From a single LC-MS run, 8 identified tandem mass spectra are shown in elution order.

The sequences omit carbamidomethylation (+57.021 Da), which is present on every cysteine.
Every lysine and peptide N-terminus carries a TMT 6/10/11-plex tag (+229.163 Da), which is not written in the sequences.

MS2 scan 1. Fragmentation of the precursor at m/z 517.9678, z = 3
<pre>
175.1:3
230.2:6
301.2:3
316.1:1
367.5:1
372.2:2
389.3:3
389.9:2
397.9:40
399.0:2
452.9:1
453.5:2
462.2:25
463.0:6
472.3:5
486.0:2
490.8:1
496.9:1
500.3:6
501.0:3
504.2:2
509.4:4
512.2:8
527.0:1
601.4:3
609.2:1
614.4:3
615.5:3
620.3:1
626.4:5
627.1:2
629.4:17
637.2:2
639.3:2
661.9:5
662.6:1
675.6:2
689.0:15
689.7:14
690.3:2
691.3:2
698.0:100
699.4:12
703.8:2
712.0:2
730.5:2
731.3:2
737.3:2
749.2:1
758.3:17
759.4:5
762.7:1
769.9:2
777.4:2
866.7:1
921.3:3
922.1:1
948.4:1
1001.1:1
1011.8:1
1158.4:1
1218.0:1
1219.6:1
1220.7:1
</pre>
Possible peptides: {"AAQEEYVKR": "90%"}
Bonds covered: 6 of 8
Protein: Fructose-bisphosphate aldolase A (ALDOA, P04075)
Marked peaks: 175.1 y1, 397.9 y4^2+, 462.2 y5^2+, 626.4 y8^2+, 301.2 b1, 500.3 b3, 629.4 b4, 758.3 b5, 921.3 b6, 689.0 b8^2+, 614.4 y3-NH3, 472.3 a3, 512.2 parent-H2O^3+, 759.4 b5 iso1

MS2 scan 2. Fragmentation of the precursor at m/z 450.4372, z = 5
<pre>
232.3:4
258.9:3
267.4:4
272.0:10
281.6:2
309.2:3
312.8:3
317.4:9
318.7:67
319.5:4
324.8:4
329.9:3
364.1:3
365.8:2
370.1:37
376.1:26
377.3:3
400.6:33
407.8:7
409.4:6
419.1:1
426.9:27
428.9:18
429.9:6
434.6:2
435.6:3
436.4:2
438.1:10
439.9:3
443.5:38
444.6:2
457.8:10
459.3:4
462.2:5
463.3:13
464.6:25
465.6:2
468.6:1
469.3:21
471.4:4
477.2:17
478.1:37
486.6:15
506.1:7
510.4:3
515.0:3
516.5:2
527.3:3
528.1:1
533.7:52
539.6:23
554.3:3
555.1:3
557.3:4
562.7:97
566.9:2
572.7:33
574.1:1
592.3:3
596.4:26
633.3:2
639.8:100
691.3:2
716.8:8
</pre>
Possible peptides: {"ATCAPQHGAPGPGPADASK": "99%"}
Bonds covered: 9 of 18
Protein: Filamin-A (FLNA, P21333)
Marked peaks: 376.1 y1, 463.3 y2, 438.1 y7^2+, 486.6 y8^2+, 515.0 y9^2+, 464.6 y13^3+, 539.6 y15^3+, 317.4 b4^2+, 562.7 b9^2+, 639.8 b11^2+, 716.8 b13^2+

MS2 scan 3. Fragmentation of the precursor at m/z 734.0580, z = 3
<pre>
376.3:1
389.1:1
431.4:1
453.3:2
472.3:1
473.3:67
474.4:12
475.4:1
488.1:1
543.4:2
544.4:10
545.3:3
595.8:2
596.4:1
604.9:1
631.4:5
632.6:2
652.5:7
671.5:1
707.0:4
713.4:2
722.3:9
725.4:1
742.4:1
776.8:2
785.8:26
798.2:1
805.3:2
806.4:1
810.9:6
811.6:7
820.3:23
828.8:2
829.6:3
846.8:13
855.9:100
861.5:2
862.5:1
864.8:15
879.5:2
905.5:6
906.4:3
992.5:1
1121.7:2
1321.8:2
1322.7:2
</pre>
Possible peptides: {"EAIQAYSESLM[+15.9949]TSAPK": "99%"}
Bonds covered: 7 of 15
Marked peaks: 473.3 y2, 544.4 y3, 631.4 y4, 829.6 y13^2+, 543.4 b3, 905.5 b6, 1121.7 b8, 1321.8 b10, 785.8 b12^2+, 828.8 b13^2+, 864.8 b14^2+, 652.5 b10-H2O^2+, 855.9 b14-H2O^2+ or b14-NH3^2+, 474.4 y2 iso1, 545.3 y3 iso1, 906.4 b6 iso1, 1322.7 b10 iso1

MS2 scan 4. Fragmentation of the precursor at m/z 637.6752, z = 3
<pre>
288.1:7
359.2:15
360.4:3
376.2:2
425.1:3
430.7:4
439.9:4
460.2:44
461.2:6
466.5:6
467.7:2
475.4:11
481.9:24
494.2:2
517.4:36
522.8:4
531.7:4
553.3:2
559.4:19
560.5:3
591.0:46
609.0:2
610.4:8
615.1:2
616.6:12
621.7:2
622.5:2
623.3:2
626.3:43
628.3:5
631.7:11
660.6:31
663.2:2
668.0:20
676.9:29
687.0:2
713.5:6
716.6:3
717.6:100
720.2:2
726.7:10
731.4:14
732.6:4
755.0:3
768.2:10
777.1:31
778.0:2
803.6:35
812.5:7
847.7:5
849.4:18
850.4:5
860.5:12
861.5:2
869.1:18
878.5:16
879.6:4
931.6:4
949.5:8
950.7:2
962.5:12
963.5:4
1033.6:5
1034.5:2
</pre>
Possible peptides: {"YTPEEIAM[+15.9949]ATVTALR": "99%"}
Bonds covered: 11 of 14
Protein: Fructose-bisphosphate aldolase C (ALDOC, P09972)
Marked peaks: 288.1 y2, 359.2 y3, 460.2 y4, 559.4 y5, 731.4 y7, 878.5 y8, 439.9 y8^2+, 949.5 y9, 475.4 y9^2+, 531.7 y10^2+, 494.2 b2, 849.4 b5, 962.5 b6, 481.9 b6^2+, 1033.6 b7, 517.4 b7^2+, 591.0 b8^2+, 626.3 b9^2+, 676.9 b10^2+, 726.7 b11^2+, 777.1 b12^2+, 812.5 b13^2+, 869.1 b14^2+, 713.5 y7-H2O, 668.0 b10-H2O^2+, 717.6 b11-H2O^2+, 768.2 b12-H2O^2+, 803.6 b13-H2O^2+, 660.6 y6 or y12^2+, 631.7 parent-H2O^3+, 360.4 y3 iso1, 461.2 y4 iso1, 560.5 y5 iso1, 850.4 b5 iso1, 879.6 y8 iso1, 950.7 y9 iso1, 963.5 b6 iso1, 1034.5 b7 iso1

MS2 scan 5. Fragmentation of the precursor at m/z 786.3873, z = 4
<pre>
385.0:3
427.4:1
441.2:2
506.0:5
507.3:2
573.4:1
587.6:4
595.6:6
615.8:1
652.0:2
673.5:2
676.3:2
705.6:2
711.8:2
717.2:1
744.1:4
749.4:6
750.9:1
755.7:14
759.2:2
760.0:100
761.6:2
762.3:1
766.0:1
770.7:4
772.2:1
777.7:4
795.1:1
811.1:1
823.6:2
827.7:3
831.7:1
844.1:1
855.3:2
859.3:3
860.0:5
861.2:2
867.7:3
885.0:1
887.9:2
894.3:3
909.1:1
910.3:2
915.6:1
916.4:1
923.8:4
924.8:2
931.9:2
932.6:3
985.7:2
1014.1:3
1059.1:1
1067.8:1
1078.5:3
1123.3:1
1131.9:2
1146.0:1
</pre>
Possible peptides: {"MVHNGIEYGDM[+15.9949]QLICEAYHLM[+15.9949]K": "85%", "other": "15%"}
Bonds covered: 3 of 21
Protein: 6-phosphogluconate dehydrogenase, decarboxylating (PGD, P52209)
Marked peaks: 385.0 b5^2+, 506.0 b7^2+, 867.7 b13^2+, 755.7 y4-H2O

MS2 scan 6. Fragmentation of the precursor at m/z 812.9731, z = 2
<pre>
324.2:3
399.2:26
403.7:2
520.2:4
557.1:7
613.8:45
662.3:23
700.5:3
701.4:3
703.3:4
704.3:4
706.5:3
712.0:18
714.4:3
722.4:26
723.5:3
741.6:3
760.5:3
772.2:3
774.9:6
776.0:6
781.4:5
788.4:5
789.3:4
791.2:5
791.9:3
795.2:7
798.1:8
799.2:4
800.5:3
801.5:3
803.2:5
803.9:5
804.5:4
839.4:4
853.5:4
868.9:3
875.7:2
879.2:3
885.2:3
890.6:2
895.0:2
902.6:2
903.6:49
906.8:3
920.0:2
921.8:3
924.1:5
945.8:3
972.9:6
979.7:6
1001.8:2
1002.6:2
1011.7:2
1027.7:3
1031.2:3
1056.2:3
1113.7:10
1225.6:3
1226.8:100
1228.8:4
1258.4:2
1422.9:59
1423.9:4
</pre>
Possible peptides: {"QLMVAMPLLPVPS": "99%"}
Bonds covered: 6 of 12
Protein: PIH1 domain-containing protein 1 (PIH1D1, Q9NWS0)
Marked peaks: 399.2 y4, 722.4 y7, 853.5 y8, 701.4 b4, 903.6 b6, 1113.7 b8, 1226.8 b9, 1422.9 b11, 723.5 y7 iso1, 1423.9 b11 iso1

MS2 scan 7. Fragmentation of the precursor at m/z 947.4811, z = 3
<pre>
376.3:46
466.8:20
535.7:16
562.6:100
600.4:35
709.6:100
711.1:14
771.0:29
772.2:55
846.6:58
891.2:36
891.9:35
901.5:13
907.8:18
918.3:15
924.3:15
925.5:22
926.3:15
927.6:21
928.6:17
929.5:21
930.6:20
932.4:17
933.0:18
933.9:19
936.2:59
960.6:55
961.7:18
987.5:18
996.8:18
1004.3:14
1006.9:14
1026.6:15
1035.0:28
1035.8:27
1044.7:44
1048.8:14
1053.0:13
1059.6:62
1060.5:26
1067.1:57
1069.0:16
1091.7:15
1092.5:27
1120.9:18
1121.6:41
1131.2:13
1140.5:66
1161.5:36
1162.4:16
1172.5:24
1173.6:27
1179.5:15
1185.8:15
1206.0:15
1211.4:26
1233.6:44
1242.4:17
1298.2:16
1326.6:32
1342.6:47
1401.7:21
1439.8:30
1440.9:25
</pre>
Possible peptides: {"QLEGDCCSFITQLVNHFWK": "99%"}
Bonds covered: 15 of 18
Protein: E3 ubiquitin-protein ligase UBR4 (UBR4, Q5T4S7)
Marked peaks: 376.3 y1, 562.6 y2, 709.6 y3, 846.6 y4, 960.6 y5, 1059.6 y6, 1172.5 y7, 1401.7 y9, 1035.0 y14^2+, 1185.8 y17^2+, 1242.4 y18^2+, 600.4 b3, 772.2 b5, 1179.5 b8, 1326.6 b9, 1439.8 b10, 771.0 b11^2+, 891.2 b13^2+, 1140.5 b17^2+, 1161.5 b8-H2O, 1131.2 b17-H2O^2+, 1092.5 b7 or y15^2+, 961.7 y5 iso1, 1060.5 y6 iso1, 1162.4 b8-H2O iso1, 1440.9 b10 iso1

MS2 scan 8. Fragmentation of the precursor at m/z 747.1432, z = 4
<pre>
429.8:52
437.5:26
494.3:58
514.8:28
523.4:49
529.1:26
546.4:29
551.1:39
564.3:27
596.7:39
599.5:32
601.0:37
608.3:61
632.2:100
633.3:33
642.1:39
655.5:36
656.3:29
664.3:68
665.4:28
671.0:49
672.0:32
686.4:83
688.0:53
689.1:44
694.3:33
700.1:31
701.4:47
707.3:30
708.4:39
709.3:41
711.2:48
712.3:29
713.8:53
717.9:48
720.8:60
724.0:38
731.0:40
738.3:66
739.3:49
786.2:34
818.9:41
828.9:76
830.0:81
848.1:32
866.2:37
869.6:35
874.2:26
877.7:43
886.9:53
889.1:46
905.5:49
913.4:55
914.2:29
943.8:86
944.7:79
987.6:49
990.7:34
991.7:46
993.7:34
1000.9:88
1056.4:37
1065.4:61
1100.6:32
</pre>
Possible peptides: {"ITGMLLEIDNSELLHM[+15.9949]LESPESLR": "90%"}
Bonds covered: 6 of 23
Marked peaks: 688.0 y6, 720.8 y12^2+, 828.9 y14^2+, 632.2 b4, 1100.6 b8, 830.0 b13^2+, 633.3 b4 iso1

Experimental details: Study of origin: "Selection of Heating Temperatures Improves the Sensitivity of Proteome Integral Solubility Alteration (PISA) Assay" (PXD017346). The sample material stems from Homo sapiens. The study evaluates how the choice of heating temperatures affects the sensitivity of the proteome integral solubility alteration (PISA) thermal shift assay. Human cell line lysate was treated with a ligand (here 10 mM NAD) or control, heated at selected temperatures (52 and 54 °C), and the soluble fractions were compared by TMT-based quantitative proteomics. Lysates reduced (TCEP), alkylated (iodoacetamide), SP3 on-bead Lys-C/trypsin digestion, TMT labelling, pooling, high-pH reversed-phase fractionation into 24 fractions; LC-MS/MS with FAIMS on Orbitrap Fusion. Conditions of this sample: material: cell line lysate. The digestion used trypsin. Fragmentation: CID; instrument: Orbitrap Fusion. Fragment tolerance: 0.5 m/z.